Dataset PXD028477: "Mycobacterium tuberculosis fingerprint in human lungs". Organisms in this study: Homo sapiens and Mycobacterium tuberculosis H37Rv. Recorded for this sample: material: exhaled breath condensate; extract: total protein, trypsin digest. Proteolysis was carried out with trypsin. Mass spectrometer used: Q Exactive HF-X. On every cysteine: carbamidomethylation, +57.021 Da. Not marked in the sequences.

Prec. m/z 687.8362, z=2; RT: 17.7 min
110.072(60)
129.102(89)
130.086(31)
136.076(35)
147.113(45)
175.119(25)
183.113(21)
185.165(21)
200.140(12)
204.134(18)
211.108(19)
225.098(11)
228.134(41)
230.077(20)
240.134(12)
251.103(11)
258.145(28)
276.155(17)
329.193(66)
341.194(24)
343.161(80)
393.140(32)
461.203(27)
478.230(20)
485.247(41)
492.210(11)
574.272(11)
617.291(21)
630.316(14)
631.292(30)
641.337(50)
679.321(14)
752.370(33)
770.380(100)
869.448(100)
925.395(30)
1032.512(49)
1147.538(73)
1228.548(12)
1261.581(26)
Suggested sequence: INDYVEK[Formyl]GSHGK
Est. probability: 0.90
Modified residues: formylation on K7
Formula: C59H91N17O21
Calculated mass: 1373.6575 Da
Cleavages seen: 10 of 11
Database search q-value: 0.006
From protein: Alpha-1-antiproteinase (SERPINA1, P34955)
Position in protein: 179-190
Species: Bos taurus
Observed mass: 1373.658 Da
Interpreted peaks: {"110.07": "imm. H", "129.10": "y1-H2O+", "130.09": "y1-NH3+", "136.08": "imm. Y", "147.11": "y1+", "200.14": "a2+", "204.13": "y2+", "211.11": "b2-NH3+", "225.10": "int SH", "228.13": "b2+", "230.08": "int ND", "341.19": "y3+", "343.16": "b3+", "393.14": "int NDY", "485.25": "y5+", "492.21": "int NDYV", "574.27": "y10++", "631.29": "y11++", "641.34": "y6+", "679.32": "p-NH3++", "752.37": "y7-H2O+", "770.38": "y7+", "869.45": "y8+", "1032.51": "y9+", "1147.54": "y10+", "1261.58": "y11+"}